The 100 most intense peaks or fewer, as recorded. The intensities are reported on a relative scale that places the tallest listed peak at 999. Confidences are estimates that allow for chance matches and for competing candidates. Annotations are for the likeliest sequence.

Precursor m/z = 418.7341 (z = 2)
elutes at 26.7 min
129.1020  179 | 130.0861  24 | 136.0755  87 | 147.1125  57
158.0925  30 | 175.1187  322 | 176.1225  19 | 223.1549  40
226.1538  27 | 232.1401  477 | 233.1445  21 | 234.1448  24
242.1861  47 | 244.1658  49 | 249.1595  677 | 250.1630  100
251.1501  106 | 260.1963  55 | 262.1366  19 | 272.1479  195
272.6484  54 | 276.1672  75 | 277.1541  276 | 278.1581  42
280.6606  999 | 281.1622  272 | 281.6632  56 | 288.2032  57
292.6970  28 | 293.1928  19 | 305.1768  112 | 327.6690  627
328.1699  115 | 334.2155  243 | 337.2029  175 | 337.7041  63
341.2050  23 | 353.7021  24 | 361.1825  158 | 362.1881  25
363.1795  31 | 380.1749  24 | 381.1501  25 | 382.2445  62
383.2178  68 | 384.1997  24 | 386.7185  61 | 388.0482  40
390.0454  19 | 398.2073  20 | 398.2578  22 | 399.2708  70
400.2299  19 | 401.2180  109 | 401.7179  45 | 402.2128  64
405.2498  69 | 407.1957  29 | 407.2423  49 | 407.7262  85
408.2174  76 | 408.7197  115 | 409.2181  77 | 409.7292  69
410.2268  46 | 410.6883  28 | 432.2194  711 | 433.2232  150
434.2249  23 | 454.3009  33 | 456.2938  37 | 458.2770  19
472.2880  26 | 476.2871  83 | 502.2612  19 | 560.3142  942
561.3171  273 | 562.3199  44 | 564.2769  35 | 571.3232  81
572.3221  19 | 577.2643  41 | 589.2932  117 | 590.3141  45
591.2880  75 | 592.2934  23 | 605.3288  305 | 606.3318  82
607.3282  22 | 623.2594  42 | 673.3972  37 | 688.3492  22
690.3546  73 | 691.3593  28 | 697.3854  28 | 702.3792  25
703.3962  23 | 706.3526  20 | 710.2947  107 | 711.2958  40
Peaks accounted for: 175.12 (y1 +R), 232.14 (y2 +G), 361.18 (y3 +Q[Deamidated]), 432.22 (y4 +A), 560.31 (y5 +K), 280.66 (y5 2+), 673.40 (y6 +L), 337.20 (y6 2+), 277.15 (b2 +YL), 405.25 (b3 +K), 476.29 (b4 +A), 605.33 (b5 +Q[Deamidated]), 158.09 (y1-NH3), 272.15 (y5-NH3 2+), 458.28 (b4-H2O), 249.16 (a2), 409.73 (prec-H2O 2+), 242.19 (internal LK), 136.08 (immonium Y), 176.12 (y1 13C), 233.14 (y2 13C), 250.16 (a2 13C), 272.65 (y5-NH3 2+ 13C), 278.16 (b2 13C), 281.16 (y5 2+ 13C), 281.66 (y5 2+ 13C2), 337.70 (y6 2+ 13C), 362.19 (y3 13C), 410.23 (prec-H2O 2+ 13C), 433.22 (y4 13C), 434.22 (y4 13C2), 561.32 (y5 13C), 562.32 (y5 13C2), 606.33 (b5 13C)
Putative IDs:
* YLKAQ[Deamidated]GR (firm, 99%)
Modified residues: deamidation on Q5
Formula: C37H61N11O11
Theoretical neutral mass: 835.4552 Da
Bond coverage: 6 of 6
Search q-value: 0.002
Measured neutral mass: 835.454 Da
Stretches of unproven order: none

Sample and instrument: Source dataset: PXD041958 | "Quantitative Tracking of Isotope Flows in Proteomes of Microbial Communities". Recorded for this sample: organism: acid mine drainage microbial community; material: biofilm; time: time point 0; setting: laboratory bioreactor, 40 °C, aerobic. Cleavage enzyme: trypsin. The peptide ions were fragmented by CID; the mass spectrometer was LTQ Orbitrap Velos.